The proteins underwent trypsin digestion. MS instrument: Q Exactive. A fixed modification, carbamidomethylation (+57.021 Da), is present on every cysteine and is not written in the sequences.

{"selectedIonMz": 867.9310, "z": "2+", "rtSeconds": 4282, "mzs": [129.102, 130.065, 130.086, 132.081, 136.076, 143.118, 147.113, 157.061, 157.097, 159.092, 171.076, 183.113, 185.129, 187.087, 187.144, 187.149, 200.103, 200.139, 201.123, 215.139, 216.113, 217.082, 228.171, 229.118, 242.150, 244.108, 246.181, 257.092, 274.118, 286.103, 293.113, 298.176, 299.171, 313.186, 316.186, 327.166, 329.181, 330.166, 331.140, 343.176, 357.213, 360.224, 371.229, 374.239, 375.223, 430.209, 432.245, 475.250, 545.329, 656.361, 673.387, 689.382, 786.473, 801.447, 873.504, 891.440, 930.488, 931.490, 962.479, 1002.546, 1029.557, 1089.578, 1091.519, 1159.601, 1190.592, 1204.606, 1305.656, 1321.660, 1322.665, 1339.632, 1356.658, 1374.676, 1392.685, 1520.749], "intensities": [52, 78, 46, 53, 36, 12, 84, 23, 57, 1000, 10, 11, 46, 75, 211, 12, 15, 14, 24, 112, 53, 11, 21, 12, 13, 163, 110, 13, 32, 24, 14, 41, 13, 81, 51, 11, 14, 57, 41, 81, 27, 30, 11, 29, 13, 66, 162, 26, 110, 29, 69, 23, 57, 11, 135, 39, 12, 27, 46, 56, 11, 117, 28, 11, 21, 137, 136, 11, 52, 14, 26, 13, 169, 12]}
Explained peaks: a2+ at 129.10, y1-NH3+ at 130.09, y1+ at 147.11, b2+ at 157.10, W immonium at 159.09, int(SL-H2O) at 183.11, int(SL) at 201.12, int(GW-CO) at 216.11, int(TD) at 217.08, y2-H2O+ at 228.17, int(EV) at 229.12, int(LQ) at 242.15, int(GW) at 244.11, y2+ at 246.18, int(WS) at 274.12, int(QLG) at 299.17, int(SLQ) at 329.18, int(ESL) at 330.17, int(GWS) at 331.14, b3+ at 343.18, y3-H2O+ at 357.21, y3+ at 375.22, b4+ at 430.21, y4+ at 432.25, y5+ at 545.33, y6-NH3+ at 656.36, y6+ at 673.39, y7+ at 786.47, y8+ at 873.50, y9+ at 1002.55, y10+ at 1089.58, y11+ at 1204.61, y12+ at 1305.66, y13-H2O+ at 1374.68, y13+ at 1392.69
Candidate: VGWSTDSESLQLGEVK
Estimated probability: 0.99
Modifications: none | Elemental formula: C75H119N19O28 | Monoisotopic mass: 1733.8472 Da | Error: +0.1 ppm | Explained intensity: 70% | Residues the ladder does not order: V1-G2